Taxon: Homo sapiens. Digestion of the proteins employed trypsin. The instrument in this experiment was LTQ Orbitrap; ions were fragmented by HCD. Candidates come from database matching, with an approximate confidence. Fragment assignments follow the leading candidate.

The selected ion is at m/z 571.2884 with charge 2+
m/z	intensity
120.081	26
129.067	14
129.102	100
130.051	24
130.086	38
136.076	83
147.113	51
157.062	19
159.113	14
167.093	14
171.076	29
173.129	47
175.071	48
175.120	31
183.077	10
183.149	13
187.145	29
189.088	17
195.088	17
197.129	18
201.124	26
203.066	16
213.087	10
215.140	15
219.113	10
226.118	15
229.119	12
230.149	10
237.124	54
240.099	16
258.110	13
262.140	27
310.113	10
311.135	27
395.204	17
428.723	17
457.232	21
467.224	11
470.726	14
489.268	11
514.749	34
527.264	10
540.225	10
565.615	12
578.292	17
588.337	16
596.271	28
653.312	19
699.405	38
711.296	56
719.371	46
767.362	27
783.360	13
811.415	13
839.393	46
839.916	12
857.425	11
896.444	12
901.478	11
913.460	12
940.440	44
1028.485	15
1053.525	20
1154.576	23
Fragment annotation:
y1-H2O: 129.102
y1-NH3: 130.086
y1: 147.113
a2: 201.124
b2: 229.119
y2: 262.140
int(DGH): 310.113
y7(2+): 428.723
y8(2+): 457.232
y4: 489.268
y9(2+): 514.749
y5: 588.337
b6: 653.312
y6: 719.371
b7: 767.362
y8: 913.460
y9: 1028.485
Putative IDs:
- IDGHMVNLDK	very high
Elemental formula: C48H80N14O16S | Calculated monoisotopic mass: 1140.5597 Da | Precursor mass error: +2.2 ppm | Bond coverage: 9 of 9 | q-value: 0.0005 | Protein: Phospholipid hydroperoxide glutathione peroxidase GPX4 (GPX4, P36969) | Protein positions: 49-58 | Species: Homo sapiens | Observed mass: 1140.562 Da | Order not fixed by the main ion series: none